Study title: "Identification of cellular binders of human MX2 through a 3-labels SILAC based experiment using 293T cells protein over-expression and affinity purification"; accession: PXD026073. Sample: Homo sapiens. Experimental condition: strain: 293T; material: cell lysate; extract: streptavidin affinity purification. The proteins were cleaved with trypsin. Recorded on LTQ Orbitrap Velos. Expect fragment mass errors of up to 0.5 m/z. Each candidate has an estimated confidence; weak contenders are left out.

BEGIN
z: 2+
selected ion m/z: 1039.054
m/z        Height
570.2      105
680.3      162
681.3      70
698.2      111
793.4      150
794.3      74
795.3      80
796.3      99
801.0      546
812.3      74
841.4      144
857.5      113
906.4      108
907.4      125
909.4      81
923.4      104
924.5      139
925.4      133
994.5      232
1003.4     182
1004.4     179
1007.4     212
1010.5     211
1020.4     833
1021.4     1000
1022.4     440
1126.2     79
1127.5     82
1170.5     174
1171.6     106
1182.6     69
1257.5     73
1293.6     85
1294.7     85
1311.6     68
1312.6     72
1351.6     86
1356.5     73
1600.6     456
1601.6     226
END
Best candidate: YSLLPFWYTLLYQAHR[Label:13C(6)], 0.99
Chemical formula: C97[13C]6H143N23O23
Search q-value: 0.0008
Assignments:
* 680.3 = y(5)
* 681.3 = y(5) 13C
* 793.4 = y(6)
* 794.3 = y(6) 13C
* 801.0 = y(12)^2+
* 857.5 = y(13)^2+
* 906.4 = y(7)
* 907.4 = b(7)
* 1007.4 = y(8)
* 1170.5 = y(9)
* 1356.5 = y(10)
* 1600.6 = y(12)
* 1601.6 = y(12) 13C